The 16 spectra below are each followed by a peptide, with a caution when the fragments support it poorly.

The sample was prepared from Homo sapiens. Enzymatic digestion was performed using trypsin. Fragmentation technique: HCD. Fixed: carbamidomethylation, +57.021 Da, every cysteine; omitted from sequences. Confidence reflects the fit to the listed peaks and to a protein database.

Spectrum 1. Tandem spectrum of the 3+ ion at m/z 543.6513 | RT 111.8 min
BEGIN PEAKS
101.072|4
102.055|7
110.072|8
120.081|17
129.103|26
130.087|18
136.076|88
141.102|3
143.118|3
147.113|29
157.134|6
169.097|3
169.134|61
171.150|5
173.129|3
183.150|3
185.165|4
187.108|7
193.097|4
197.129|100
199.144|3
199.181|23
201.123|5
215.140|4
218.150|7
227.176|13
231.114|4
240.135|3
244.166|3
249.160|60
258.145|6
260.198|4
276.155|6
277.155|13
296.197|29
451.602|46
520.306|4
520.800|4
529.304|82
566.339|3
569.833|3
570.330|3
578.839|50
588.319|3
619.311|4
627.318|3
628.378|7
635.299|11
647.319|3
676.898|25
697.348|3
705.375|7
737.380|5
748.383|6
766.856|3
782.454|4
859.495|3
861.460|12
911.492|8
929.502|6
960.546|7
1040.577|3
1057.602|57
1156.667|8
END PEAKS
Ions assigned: 147.113 -> y1, 276.155 -> y2, 859.495 -> y7, 960.546 -> y8, 1057.602 -> y9, 529.304 -> y9(2+), 1156.667 -> y10, 578.839 -> y10(2+), 628.378 -> y11(2+), 676.898 -> y12(2+), 451.602 -> y12(3+), 277.155 -> b2, 129.103 -> y1-H2O, 130.087 -> y1-NH3, 258.145 -> y2-H2O, 1040.577 -> y9-NH3, 569.833 -> y10-H2O(2+), 570.330 -> y10-NH3(2+), 249.160 -> a2, 169.134 -> internal PV-CO, 171.150 -> internal VV-CO, 197.129 -> internal PV, 199.144 -> internal VV, 199.181 -> internal II-CO, 227.176 -> internal II, 296.197 -> internal PVV, 102.055 -> immonium E, 136.076 -> immonium Y
Possible sequences:
1. LYPVVPTNSRIIEK (99%)
Mods: none
Precursor mass error: +1.4 ppm
Cleavages seen: 8 of 13
Precursor neutral mass: 1627.932 Da

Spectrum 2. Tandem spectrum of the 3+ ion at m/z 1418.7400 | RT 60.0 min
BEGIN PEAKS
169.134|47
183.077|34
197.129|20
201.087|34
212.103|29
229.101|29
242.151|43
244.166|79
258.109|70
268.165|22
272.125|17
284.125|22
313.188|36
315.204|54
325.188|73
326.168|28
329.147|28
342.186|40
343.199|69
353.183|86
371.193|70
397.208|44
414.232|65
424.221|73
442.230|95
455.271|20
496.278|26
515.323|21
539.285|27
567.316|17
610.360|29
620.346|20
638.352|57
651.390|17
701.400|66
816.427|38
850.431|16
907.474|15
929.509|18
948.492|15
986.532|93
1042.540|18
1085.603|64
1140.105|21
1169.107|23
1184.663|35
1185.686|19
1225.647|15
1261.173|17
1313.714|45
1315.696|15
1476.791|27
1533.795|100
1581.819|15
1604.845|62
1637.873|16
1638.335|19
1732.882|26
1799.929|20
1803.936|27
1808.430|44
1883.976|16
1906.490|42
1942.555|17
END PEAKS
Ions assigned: 244.166 -> y2, 315.204 -> y3, 515.323 -> y5, 701.400 -> y6, 816.427 -> y7, 929.509 -> y8, 986.532 -> y9, 1085.603 -> y10, 1184.663 -> y11, 1313.714 -> y12, 1476.791 -> y13, 1533.795 -> y14, 1604.845 -> y15, 1732.882 -> y16, 1803.936 -> y17, 1808.430 -> y33(2+), 1906.490 -> y35(2+), 201.087 -> b2, 258.109 -> b3, 371.193 -> b4, 442.230 -> b5, 539.285 -> b6, 638.352 -> b7, 1169.107 -> b22(2+), 1225.647 -> b23(2+), 1261.173 -> b24(2+), 1799.929 -> y33-NH3(2+), 183.077 -> b2-H2O, 353.183 -> b4-H2O, 424.221 -> b5-H2O, 620.346 -> b7-H2O, 343.199 -> a4, 610.360 -> a7, 169.134 -> internal PV-CO, 197.129 -> internal PV, 229.101 -> internal PM, 242.151 -> internal AGL, 268.165 -> internal APV, 313.188 -> internal LAQ, 342.186 -> internal PMI, 455.271 -> internal PMII, 651.390 -> internal PVPMII
Possible sequences:
1. EAGLAPVPMIIFAKDGHFALEELAQAGYEVVGLDWTVAPK selected as M+1 (90%)
Mods: none
Cleavages seen: 22 of 39
Precursor neutral mass: 4253.198 Da (M+1 peak)

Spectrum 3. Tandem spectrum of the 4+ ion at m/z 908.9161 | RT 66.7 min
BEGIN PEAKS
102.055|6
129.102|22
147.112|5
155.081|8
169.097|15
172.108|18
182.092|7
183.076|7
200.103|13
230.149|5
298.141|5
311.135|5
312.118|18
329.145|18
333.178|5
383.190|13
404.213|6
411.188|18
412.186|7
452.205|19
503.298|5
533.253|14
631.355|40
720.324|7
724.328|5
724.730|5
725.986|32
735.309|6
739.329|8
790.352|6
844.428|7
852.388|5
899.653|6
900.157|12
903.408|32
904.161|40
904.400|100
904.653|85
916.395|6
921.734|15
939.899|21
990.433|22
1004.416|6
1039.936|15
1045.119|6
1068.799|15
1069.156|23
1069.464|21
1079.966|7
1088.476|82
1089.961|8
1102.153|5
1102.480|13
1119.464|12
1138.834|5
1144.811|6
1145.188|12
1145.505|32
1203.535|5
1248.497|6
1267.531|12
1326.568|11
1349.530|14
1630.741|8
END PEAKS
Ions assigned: 147.112 -> y1, 333.178 -> y3, 404.213 -> y4, 533.253 -> y5, 735.309 -> y7, 903.408 -> y9, 452.205 -> y9(2+), 990.433 -> y10, 1119.464 -> y11, 739.329 -> y14(2+), 939.899 -> y18(2+), 1004.416 -> y19(2+), 1039.936 -> y20(2+), 1088.476 -> y21(2+), 725.986 -> y21(3+), 1045.119 -> y29(3+), 1068.799 -> y30(3+), 200.103 -> b2, 329.145 -> b3, 129.102 -> y1-H2O, 1079.966 -> y21-NH3(2+), 182.092 -> b2-H2O, 183.076 -> b2-NH3, 311.135 -> b3-H2O, 312.118 -> b3-NH3, 411.188 -> b4-NH3, 724.328 -> b7-NH3, 852.388 -> b8-H2O, 1326.568 -> b12-NH3, 720.324 -> b13-NH3(2+), 1069.464 -> b20-NH3(2+), 172.108 -> a2, 904.161 -> p-H2O(4+), 904.400 -> p-NH3(4+), 169.097 -> internal PA, 230.149 -> internal TK, 102.055 -> immonium E, 904.653 -> p-NH3(4+) iso1
Possible sequences:
1. QAEVANQETKEDLPAENGETKTEESPASDEAGEK selected as M+1 (85%)
2. other (15%)
Mods: none
Cleavages seen: 17 of 33
Precursor neutral mass: 3631.635 Da (M+1 peak)

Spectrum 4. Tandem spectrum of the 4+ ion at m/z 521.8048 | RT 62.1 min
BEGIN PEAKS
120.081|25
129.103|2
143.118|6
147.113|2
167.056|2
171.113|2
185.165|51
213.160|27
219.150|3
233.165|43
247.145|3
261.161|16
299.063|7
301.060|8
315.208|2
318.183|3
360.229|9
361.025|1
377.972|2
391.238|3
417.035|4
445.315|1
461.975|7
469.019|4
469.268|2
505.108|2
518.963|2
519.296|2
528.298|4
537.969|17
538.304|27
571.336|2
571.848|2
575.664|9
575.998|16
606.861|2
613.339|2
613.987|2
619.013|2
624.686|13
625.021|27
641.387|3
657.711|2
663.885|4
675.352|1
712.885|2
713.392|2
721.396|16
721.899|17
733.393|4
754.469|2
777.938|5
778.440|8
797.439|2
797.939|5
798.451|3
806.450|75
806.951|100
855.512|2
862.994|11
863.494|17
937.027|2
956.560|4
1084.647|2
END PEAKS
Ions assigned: 147.113 -> y1, 391.238 -> y3, 528.298 -> y4, 641.387 -> y5, 754.469 -> y6, 855.512 -> y7, 956.560 -> y8, 1084.647 -> y9, 606.861 -> y11(2+), 663.885 -> y12(2+), 721.396 -> y13(2+), 777.938 -> y14(2+), 518.963 -> y14(3+), 806.450 -> y15(2+), 537.969 -> y15(3+), 862.994 -> y16(2+), 575.664 -> y16(3+), 624.686 -> y17(3+), 657.711 -> y18(3+), 213.160 -> b2, 360.229 -> b3, 129.103 -> y1-H2O, 712.885 -> y13-NH3(2+), 797.439 -> y15-H2O(2+), 797.939 -> y15-NH3(2+), 185.165 -> a2, 143.118 -> internal LG-CO, 171.113 -> internal LG, 219.150 -> internal VF-CO, 233.165 -> internal FL-CO, 247.145 -> internal VF, 261.161 -> internal FL, 318.183 -> internal FLG, 120.081 -> immonium F, 519.296 -> y14(3+) iso1, 538.304 -> y15(3+) iso1, 575.998 -> y16(3+) iso1, 625.021 -> y17(3+) iso1, 713.392 -> y13-NH3(2+) iso1, 721.899 -> y13(2+) iso1, 778.440 -> y14(2+) iso1, 806.951 -> y15(2+) iso1, 863.494 -> y16(2+) iso1
Possible sequences:
1. LVFLGLDNAGKTTLLHMLK (99%)
Mods: none
Precursor mass error: +1.8 ppm
Cleavages seen: 16 of 18
Precursor neutral mass: 2083.190 Da

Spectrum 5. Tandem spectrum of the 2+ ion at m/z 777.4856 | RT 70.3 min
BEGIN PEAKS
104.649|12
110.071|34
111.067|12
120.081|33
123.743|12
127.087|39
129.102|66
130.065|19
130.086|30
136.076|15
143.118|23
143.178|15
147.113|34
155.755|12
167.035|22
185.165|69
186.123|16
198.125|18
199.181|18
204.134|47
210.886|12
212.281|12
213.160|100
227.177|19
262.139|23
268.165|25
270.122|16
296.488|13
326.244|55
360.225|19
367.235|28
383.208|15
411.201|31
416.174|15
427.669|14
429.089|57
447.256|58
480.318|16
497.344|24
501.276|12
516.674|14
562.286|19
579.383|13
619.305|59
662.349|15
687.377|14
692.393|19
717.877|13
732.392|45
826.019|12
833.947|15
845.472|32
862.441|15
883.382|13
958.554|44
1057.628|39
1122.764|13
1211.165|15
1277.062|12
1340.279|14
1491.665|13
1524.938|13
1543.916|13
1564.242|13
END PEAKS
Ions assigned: 147.113 -> y1, 204.134 -> y2, 360.225 -> y4, 447.256 -> y5, 562.286 -> y6, 619.305 -> y7, 732.392 -> y8, 845.472 -> y9, 958.554 -> y10, 1057.628 -> y11, 213.160 -> b2, 326.244 -> b3, 497.344 -> b4, 129.102 -> y1-H2O, 130.086 -> y1-NH3, 186.123 -> y2-H2O, 480.318 -> b4-NH3, 579.383 -> b5-NH3, 185.165 -> a2, 199.181 -> internal LL-CO, 227.177 -> internal LL
Possible sequences:
1. VLLK[+43.0058]VIILGDSGVGK (98%)
Mods: carbamylation on K4
Precursor mass error: +0.9 ppm
Cleavages seen: 12 of 14
Precursor neutral mass: 1552.957 Da

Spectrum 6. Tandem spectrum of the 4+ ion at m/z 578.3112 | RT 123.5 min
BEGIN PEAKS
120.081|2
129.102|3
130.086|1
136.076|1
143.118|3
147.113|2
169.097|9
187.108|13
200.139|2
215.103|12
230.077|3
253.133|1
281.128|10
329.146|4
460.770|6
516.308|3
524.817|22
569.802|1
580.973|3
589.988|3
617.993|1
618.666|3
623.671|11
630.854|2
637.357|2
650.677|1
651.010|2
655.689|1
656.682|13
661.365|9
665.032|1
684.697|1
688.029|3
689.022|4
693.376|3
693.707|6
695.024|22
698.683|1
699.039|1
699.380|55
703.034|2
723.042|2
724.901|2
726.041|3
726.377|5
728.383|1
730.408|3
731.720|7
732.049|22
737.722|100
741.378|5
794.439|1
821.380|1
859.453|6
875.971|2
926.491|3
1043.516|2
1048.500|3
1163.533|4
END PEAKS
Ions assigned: 147.113 -> y1, 524.817 -> y8(2+), 630.854 -> y10(2+), 724.901 -> y12(2+), 589.988 -> y14(3+), 623.671 -> y15(3+), 661.365 -> y16(3+), 699.380 -> y17(3+), 737.722 -> y18(3+), 215.103 -> b2, 329.146 -> b3, 129.102 -> y1-H2O, 130.086 -> y1-NH3, 516.308 -> y8-NH3(2+), 794.439 -> y13-NH3(2+), 875.971 -> y14-NH3(2+), 926.491 -> y15-NH3(2+), 187.108 -> a2, 230.077 -> internal DN, 120.081 -> immonium F, 136.076 -> immonium Y
Possible sequences:
1. VDNLTYRTSPDTLRRVFEK (99%)
Mods: none
Precursor mass error: +1.3 ppm
Cleavages seen: 9 of 18
Precursor neutral mass: 2309.216 Da

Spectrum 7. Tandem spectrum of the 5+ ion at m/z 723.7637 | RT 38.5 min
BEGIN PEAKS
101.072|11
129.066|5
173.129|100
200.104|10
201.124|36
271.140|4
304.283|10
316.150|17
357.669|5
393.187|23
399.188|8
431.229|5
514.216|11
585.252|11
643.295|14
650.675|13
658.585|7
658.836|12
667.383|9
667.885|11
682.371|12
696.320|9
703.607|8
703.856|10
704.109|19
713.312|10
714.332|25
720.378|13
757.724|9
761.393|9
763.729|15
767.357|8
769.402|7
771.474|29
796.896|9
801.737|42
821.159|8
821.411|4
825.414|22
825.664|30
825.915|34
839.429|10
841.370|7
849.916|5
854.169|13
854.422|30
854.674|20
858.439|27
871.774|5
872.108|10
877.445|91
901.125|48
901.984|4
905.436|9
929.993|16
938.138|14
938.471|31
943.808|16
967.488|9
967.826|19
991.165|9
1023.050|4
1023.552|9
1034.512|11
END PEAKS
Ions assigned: 771.474 -> y7, 667.383 -> y12(2+), 929.993 -> y17(2+), 720.378 -> y20(3+), 801.737 -> y22(3+), 839.429 -> y23(3+), 858.439 -> y24(3+), 877.445 -> y25(3+), 901.125 -> y26(3+), 943.808 -> y27(3+), 967.488 -> y28(3+), 991.165 -> y29(3+), 201.124 -> b2, 316.150 -> b3, 643.295 -> b6, 714.332 -> b7, 696.320 -> b7-H2O, 767.357 -> b8-H2O, 173.129 -> a2, 129.066 -> internal AG, 200.104 -> internal AQ, 271.140 -> internal AAQ, 399.188 -> internal PTEA, 101.072 -> immonium Q, 667.885 -> y12(2+) iso1, 967.826 -> y28(3+) iso1
Possible sequences:
1. TVDPTEAAQAGGLDEDGKGPEQNPAEHKPSVIVTR selected as M+1 (85%)
2. other (15%)
Mods: none
Cleavages seen: 14 of 34
Precursor neutral mass: 3613.782 Da (M+1 peak)

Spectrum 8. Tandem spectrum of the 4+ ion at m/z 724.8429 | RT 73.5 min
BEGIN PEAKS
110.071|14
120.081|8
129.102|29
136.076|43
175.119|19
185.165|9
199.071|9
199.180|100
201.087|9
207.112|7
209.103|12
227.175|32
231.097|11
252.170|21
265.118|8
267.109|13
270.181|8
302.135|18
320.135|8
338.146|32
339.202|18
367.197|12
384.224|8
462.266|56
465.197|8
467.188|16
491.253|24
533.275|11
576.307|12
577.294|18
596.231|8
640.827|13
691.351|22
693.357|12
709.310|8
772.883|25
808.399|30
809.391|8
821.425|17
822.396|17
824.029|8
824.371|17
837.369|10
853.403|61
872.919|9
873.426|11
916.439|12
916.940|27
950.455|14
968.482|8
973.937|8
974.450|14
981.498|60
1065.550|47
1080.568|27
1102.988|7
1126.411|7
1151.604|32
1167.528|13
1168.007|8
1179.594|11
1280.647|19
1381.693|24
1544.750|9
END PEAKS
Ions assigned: 175.119 -> y1, 462.266 -> y4, 577.294 -> y5, 853.403 -> y7, 981.498 -> y8, 491.253 -> y8(2+), 1080.568 -> y9, 1151.604 -> y10, 576.307 -> y10(2+), 1280.647 -> y11, 640.827 -> y11(2+), 1381.693 -> y12, 691.351 -> y12(2+), 1544.750 -> y13, 772.883 -> y13(2+), 808.399 -> y14(2+), 872.919 -> y15(2+), 916.439 -> y16(2+), 824.029 -> y21(3+), 227.175 -> b2, 693.357 -> b6, 822.396 -> b7, 950.455 -> b8, 199.180 -> a2, 201.087 -> internal EA, 209.103 -> internal AH, 231.097 -> internal TE, 265.118 -> internal YT, 267.109 -> internal HE, 302.135 -> internal TEA, 320.135 -> internal EAH-H2O, 338.146 -> internal EAH, 465.197 -> internal EAYT, 467.188 -> internal EAHE, 110.071 -> immonium H, 120.081 -> immonium F, 136.076 -> immonium Y, 824.371 -> y21(3+) iso1, 873.426 -> y15(2+) iso1
Possible sequences:
1. LLEAHEEQN[+0.9840]SEAYTEAVKEFDSISR (98%)
Mods: deamidation on N9
Precursor mass error: +0.5 ppm
Cleavages seen: 18 of 24
Precursor neutral mass: 2895.342 Da

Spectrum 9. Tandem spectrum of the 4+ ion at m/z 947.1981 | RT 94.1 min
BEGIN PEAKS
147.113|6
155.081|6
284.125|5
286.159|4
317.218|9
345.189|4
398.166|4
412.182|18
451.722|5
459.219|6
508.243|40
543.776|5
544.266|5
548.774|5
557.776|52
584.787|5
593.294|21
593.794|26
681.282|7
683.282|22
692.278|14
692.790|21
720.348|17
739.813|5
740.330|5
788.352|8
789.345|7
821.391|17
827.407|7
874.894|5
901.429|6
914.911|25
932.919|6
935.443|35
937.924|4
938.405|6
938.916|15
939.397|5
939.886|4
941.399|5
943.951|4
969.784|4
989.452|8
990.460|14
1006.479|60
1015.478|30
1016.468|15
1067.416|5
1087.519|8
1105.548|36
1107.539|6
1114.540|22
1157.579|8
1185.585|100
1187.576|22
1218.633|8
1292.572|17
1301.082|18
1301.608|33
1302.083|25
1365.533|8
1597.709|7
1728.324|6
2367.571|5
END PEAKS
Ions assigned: 147.113 -> y1, 317.218 -> y3, 720.348 -> y7, 821.391 -> y8, 935.443 -> y9, 1006.479 -> y10, 1105.548 -> y11, 1218.633 -> y12, 1301.082 -> y25(2+), 345.189 -> b3, 788.352 -> b8, 901.429 -> b9, 1015.478 -> b10, 508.243 -> b10(2+), 1114.540 -> b11, 557.776 -> b11(2+), 1185.585 -> b12, 593.294 -> b12(2+), 827.407 -> b17(2+), 459.219 -> y9-H2O(2+), 989.452 -> y10-NH3, 1087.519 -> y11-H2O, 544.266 -> y11-H2O(2+), 1292.572 -> y25-NH3(2+), 548.774 -> b11-H2O(2+), 584.787 -> b12-NH3(2+), 155.081 -> internal PG, 284.125 -> internal PGE, 398.166 -> internal QGPD, 412.182 -> internal PGEQ, 593.794 -> b12(2+) iso1
Possible sequences:
1. STRPGSSDINVAPGEQGPDQEETNTLVANTSNSN[+0.9840]GLK (75%)
2. STRPGSSDINVAPGEQGPDQEETNTLVANTSN[+0.9840]SNGLK (15%)
Precursor neutral mass: 3784.763 Da

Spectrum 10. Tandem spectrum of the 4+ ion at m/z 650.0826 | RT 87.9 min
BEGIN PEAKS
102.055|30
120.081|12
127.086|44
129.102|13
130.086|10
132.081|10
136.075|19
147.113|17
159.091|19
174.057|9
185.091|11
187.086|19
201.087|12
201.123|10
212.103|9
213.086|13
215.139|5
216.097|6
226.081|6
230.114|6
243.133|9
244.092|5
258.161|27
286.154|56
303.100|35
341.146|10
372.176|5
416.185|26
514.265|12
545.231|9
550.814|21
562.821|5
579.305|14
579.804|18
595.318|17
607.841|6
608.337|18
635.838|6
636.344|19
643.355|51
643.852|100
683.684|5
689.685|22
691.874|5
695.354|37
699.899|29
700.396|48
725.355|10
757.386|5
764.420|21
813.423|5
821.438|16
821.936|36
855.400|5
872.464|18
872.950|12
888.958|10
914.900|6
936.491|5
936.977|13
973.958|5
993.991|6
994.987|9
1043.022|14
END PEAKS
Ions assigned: 147.113 -> y1, 550.814 -> y9(2+), 607.841 -> y10(2+), 643.355 -> y11(2+), 699.899 -> y12(2+), 764.420 -> y13(2+), 821.936 -> y14(2+), 872.464 -> y15(2+), 936.977 -> y16(2+), 993.991 -> y17(2+), 695.354 -> y18(3+), 286.154 -> b2, 514.265 -> b4, 725.355 -> b6, 129.102 -> y1-H2O, 130.086 -> y1-NH3, 813.423 -> y14-NH3(2+), 258.161 -> a2, 341.146 -> internal PNE, 102.055 -> immonium E, 159.091 -> immonium W, 700.396 -> y12(2+) iso1
Possible sequences:
1. VWLDPNETN[+0.9840]EIANANSRQQIRK (90%)
Mods: deamidation on N9
Precursor mass error: +0.7 ppm
Cleavages seen: 12 of 21
Precursor neutral mass: 2596.301 Da

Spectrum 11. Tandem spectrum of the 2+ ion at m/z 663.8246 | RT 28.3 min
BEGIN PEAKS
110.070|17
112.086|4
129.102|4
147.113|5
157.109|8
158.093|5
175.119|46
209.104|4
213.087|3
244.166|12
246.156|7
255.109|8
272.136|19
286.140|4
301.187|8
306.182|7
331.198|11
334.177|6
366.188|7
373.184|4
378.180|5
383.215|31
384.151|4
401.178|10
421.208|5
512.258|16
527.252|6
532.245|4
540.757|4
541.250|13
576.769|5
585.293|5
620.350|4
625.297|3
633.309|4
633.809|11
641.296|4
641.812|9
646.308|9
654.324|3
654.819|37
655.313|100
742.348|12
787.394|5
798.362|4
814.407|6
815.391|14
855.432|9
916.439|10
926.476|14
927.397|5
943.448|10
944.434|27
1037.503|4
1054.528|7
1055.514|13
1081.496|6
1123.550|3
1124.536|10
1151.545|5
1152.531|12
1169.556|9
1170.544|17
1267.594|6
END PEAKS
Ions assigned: 175.119 -> y1, 246.156 -> y2, 383.215 -> y3, 512.258 -> y4, 641.296 -> y5, 742.348 -> y6, 855.432 -> y7, 926.476 -> y8, 1055.514 -> y9, 1170.544 -> y10, 272.136 -> b2, 401.178 -> b3, 815.391 -> b7, 944.434 -> b8, 1081.496 -> b9, 541.250 -> b9(2+), 1152.531 -> b10, 576.769 -> b10(2+), 157.109 -> y1-H2O, 158.093 -> y1-NH3, 366.188 -> y3-NH3, 1037.503 -> y9-H2O, 255.109 -> b2-NH3, 384.151 -> b3-NH3, 798.362 -> b7-NH3, 532.245 -> b9-H2O(2+), 373.184 -> a3, 787.394 -> a7, 916.439 -> a8, 1124.536 -> a10, 654.819 -> p-H2O(2+), 655.313 -> p-NH3(2+), 209.104 -> internal HA, 110.070 -> immonium H, 112.086 -> immonium R-NH3
Possible sequences:
1. RDQ[+0.9840]ALTEEHAR (99%)
Mods: deamidation on Q3
Precursor mass error: +1.7 ppm
Cleavages seen: 10 of 10
Precursor neutral mass: 1325.635 Da

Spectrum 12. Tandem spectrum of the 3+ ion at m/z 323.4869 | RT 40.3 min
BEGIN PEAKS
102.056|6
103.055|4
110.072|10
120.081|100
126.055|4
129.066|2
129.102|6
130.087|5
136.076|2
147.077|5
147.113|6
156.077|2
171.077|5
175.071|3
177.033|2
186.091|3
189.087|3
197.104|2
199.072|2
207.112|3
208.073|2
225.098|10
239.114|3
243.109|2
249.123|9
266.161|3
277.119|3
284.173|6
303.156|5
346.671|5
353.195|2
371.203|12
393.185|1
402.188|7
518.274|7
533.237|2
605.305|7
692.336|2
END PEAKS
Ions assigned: 147.113 -> y1, 284.173 -> y2, 371.203 -> y3, 518.274 -> y4, 605.305 -> y5, 303.156 -> y5(2+), 692.336 -> y6, 346.671 -> y6(2+), 277.119 -> b2, 129.102 -> y1-H2O, 130.087 -> y1-NH3, 266.161 -> y2-H2O, 353.195 -> y3-H2O, 402.188 -> y7-H2O(2+), 249.123 -> a2, 147.077 -> internal SS-CO, 175.071 -> internal SS, 197.104 -> internal SH-CO, 225.098 -> internal SH, 102.056 -> immonium E, 110.072 -> immonium H, 120.081 -> immonium F
Possible sequences:
1. FESSFSHK (99%)
Mods: none
Precursor mass error: -1.1 ppm
Cleavages seen: 6 of 7
Precursor neutral mass: 967.439 Da

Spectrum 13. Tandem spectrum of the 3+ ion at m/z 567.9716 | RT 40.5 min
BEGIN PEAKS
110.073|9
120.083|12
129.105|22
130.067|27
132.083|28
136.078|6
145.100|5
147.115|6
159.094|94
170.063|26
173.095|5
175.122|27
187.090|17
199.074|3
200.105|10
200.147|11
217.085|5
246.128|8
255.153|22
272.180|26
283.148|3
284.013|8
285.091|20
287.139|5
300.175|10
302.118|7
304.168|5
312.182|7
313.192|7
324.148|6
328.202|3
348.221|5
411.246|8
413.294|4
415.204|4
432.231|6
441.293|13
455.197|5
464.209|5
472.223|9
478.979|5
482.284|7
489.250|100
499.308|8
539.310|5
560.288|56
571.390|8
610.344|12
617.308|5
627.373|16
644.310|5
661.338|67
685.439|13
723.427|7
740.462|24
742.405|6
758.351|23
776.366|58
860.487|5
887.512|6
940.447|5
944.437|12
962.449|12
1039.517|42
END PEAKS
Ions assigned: 175.122 -> y1, 304.168 -> y2, 432.231 -> y3, 489.250 -> y4, 560.288 -> y5, 661.338 -> y6, 776.366 -> y7, 962.449 -> y8, 287.139 -> y2-NH3, 415.204 -> y3-NH3, 472.223 -> y4-NH3, 644.310 -> y6-NH3, 758.351 -> y7-H2O, 944.437 -> y8-H2O, 145.100 -> internal TA-CO, 173.095 -> internal TA, 199.074 -> internal DT-H2O, 217.085 -> internal DT, 272.180 -> internal IW-CO, 300.175 -> internal IW, 302.118 -> internal WD, 159.094 -> immonium W
Possible sequences:
1. [+43.0058]-TIKLQIWDTAGQER (99%)
Mods: carbamylation on the N-terminus
Precursor mass error: +4.9 ppm
Cleavages seen: 8 of 13
Precursor neutral mass: 1700.893 Da

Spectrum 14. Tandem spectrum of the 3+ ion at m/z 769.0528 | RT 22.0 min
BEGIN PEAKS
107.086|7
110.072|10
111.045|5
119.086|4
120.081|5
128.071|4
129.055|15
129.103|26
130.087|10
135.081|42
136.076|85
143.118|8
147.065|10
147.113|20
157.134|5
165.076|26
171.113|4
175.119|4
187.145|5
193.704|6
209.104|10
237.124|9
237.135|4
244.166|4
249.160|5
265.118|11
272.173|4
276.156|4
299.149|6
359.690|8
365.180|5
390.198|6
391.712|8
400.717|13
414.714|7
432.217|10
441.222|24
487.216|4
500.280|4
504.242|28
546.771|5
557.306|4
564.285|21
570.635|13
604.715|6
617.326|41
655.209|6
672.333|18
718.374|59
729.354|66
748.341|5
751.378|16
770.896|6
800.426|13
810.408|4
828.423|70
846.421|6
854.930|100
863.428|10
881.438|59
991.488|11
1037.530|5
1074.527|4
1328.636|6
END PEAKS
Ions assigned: 147.113 -> y1, 854.930 -> y15(2+), 129.103 -> y1-H2O, 130.087 -> y1-NH3, 846.421 -> y15-NH3(2+), 500.280 -> internal LRTE, 136.076 -> immonium Y
Possible sequences:
1. NYYRLRTEGDGVYTLNDKK (60%)
2. other (40%)
Precursor neutral mass: 2304.137 Da

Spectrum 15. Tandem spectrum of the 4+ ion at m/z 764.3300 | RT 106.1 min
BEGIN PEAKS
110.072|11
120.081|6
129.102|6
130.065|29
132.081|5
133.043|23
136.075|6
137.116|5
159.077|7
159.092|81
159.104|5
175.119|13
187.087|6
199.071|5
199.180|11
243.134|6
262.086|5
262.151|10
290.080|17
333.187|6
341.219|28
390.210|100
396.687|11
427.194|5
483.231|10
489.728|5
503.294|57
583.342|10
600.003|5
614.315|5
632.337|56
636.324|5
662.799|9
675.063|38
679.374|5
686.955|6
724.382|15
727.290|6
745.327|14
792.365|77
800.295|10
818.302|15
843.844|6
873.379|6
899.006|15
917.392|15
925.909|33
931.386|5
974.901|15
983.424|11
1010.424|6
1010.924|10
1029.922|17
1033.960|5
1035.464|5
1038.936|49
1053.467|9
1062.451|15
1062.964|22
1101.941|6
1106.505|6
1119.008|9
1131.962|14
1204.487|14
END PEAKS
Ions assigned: 175.119 -> y1, 262.151 -> y2, 333.187 -> y3, 390.210 -> y4, 503.294 -> y5, 632.337 -> y6, 792.365 -> y7, 396.687 -> y7(2+), 489.728 -> y8(2+), 1035.464 -> y9, 1106.505 -> y10, 925.909 -> y16(2+), 983.424 -> y17(2+), 1033.960 -> y18(2+), 1062.451 -> y19(2+), 1119.008 -> y20(2+), 427.194 -> b4, 818.302 -> b8, 931.386 -> b9, 1204.487 -> b12, 843.844 -> b16(2+), 917.392 -> b17(2+), 974.901 -> b18(2+), 1010.424 -> b19(2+), 1038.936 -> b20(2+), 1131.962 -> b21(2+), 614.315 -> y6-H2O, 1053.467 -> y19-H2O(2+), 800.295 -> b8-H2O, 1029.922 -> b20-H2O(2+), 159.077 -> internal TG, 243.134 -> internal EI, 262.086 -> internal CE-CO, 290.080 -> internal CE, 483.231 -> internal DPNR, 745.327 -> internal PNRN[+0.9840]FD, 110.072 -> immonium H, 120.081 -> immonium F, 133.043 -> immonium C(cam), 159.092 -> immonium W, 1010.924 -> b19(2+) iso1
Possible sequences:
1. STHTGSSCIGTDPNRN[+0.9840]FDAGWCEIGASR (55%)
2. STHTGSSCIGTDPN[+0.9840]RNFDAGWCEIGASR (40%)
Precursor neutral mass: 3053.291 Da

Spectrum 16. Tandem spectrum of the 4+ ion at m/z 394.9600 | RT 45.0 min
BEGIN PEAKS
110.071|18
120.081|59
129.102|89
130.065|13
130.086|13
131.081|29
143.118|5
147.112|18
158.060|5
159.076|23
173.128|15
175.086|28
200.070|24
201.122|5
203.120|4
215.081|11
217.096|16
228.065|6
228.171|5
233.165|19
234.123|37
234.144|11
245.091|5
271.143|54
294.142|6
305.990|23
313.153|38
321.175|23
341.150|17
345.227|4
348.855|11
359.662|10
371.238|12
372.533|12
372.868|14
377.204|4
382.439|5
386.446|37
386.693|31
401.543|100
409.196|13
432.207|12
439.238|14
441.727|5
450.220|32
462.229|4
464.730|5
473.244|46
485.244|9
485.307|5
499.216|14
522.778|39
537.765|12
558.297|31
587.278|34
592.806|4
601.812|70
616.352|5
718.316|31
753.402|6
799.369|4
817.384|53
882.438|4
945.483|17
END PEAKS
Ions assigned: 147.112 -> y1, 234.144 -> y2, 321.175 -> y3, 450.220 -> y4, 587.278 -> y5, 294.142 -> y5(2+), 718.316 -> y6, 359.662 -> y6(2+), 817.384 -> y7, 409.196 -> y7(2+), 945.483 -> y8, 473.244 -> y8(2+), 522.778 -> y9(2+), 348.855 -> y9(3+), 558.297 -> y10(2+), 372.533 -> y10(3+), 601.812 -> y11(2+), 401.543 -> y11(3+), 439.238 -> y12(3+), 462.229 -> b4, 129.102 -> y1-H2O, 130.086 -> y1-NH3, 432.207 -> y4-H2O, 799.369 -> y7-H2O, 464.730 -> y8-NH3(2+), 592.806 -> y11-H2O(2+), 245.091 -> b2-NH3, 234.123 -> a2, 131.081 -> internal SA-CO, 159.076 -> internal SA, 173.128 -> internal LS-CO, 201.122 -> internal LS, 228.171 -> internal VK, 110.071 -> immonium H, 120.081 -> immonium F, 372.868 -> y10(3+) iso1
Possible sequences:
1. NFLSAVKVMHESSK (99%)
Mods: none
Precursor mass error: +1.9 ppm
Cleavages seen: 12 of 13
Precursor neutral mass: 1575.811 Da